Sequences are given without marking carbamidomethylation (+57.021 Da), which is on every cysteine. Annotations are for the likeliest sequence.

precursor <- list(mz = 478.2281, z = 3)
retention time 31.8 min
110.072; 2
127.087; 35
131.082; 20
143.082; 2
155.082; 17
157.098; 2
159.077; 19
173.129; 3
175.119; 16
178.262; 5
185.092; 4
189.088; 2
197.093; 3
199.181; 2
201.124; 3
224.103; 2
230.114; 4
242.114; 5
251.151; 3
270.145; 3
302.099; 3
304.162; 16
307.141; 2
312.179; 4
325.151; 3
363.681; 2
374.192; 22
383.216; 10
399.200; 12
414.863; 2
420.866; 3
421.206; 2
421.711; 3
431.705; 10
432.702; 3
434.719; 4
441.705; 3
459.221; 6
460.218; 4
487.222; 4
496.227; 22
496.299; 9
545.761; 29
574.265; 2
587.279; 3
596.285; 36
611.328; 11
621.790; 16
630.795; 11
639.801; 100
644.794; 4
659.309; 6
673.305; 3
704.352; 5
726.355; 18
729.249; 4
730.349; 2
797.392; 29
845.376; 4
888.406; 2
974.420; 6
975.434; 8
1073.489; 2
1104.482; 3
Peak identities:
  639.80 y11^2
  596.29 y10^2
  127.09 a2
  545.76 y9^2
  496.23 y8^2
  374.19 y6^2
  155.08 b2
  304.16 y2
  175.12 y1
  630.80 y11-18^2
  431.71 y7^2
  459.22 y12^3
  659.31 y5-17
  974.42 y8-17
  242.11 b3
  845.38 y7-17
  487.22 y8-18^2
  185.09 int(PS)
  587.28 y10-18^2
  173.13 int(TV-28)
  201.12 int(TV)
  325.15 b4-18
  157.10 int(PS-28)
  730.35 y6-17
  224.10 b3-18
  1073.49 y9-17
  189.09 int(ST)
Proposed sequence: GPSTVEDASREER
Certainty: almost certain, 99%
Modifications: none; Molecular formula: C56H93N19O25; Theoretical neutral mass: 1431.6590 Da; Mass error: +2.4 ppm; Matched intensity: 61%; Cleavages seen: 9 of 12; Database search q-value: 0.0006; Species: Rhizobium etli; Stretches of unproven order: A8-E11
Probably co-isolated: SAADDLAHR, 2+, precursor 478.24. Ions: b2 159.08, b3 230.11, y2 312.18, y3 383.22, y4 496.30, y5 611.33, y6 726.36, y7 797.39

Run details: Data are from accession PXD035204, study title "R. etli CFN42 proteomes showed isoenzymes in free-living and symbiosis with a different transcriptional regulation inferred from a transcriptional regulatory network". The sample originates from Rhizobium etli CFN 42. Conditions of this sample: strain: CFN42; material: free-living cells; setting: free-living culture; time: 6 h growth; medium: minimal medium with ammonium chloride and succinate. Digestion of the proteins employed trypsin. Fragmentation by HCD; spectra measured on LTQ.